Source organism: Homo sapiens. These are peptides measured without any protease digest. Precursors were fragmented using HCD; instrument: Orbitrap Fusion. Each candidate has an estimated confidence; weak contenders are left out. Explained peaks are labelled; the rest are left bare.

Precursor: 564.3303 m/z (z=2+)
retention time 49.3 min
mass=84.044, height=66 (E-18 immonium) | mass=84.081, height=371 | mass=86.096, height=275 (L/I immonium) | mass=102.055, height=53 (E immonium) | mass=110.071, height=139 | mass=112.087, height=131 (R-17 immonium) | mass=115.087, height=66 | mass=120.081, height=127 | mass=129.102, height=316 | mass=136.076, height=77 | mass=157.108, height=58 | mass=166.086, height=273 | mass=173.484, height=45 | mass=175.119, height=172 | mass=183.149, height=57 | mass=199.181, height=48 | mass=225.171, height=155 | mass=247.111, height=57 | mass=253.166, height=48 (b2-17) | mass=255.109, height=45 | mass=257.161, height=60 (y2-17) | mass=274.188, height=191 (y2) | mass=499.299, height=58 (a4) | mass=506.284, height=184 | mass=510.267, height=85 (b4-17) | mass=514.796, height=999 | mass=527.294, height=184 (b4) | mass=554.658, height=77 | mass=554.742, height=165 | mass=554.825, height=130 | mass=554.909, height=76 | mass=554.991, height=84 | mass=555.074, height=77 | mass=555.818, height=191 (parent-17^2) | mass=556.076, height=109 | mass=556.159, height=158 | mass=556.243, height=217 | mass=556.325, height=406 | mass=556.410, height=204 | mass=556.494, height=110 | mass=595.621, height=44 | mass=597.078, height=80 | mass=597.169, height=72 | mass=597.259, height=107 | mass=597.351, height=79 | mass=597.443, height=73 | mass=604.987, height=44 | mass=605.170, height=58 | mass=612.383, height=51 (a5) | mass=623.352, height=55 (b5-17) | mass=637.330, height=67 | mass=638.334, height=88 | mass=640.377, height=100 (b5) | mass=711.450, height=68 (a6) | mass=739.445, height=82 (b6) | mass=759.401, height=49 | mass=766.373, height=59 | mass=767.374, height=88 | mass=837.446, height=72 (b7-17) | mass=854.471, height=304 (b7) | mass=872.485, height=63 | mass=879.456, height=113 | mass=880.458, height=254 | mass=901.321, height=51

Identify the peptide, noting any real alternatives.
RLQELVDRV (very high, 99%)

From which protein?
Activating signal cointegrator 1 complex subunit 1 (ASCC1, Q8N9N2), residues 277 to 285.

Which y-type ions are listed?
y2.

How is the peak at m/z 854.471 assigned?
Identity of m/z 854.471: b7 - the first 7 residues (RLQELVD), charge 1+.

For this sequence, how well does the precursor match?
The mass error is +0.2 ppm, as the calculated m/z is 564.3302.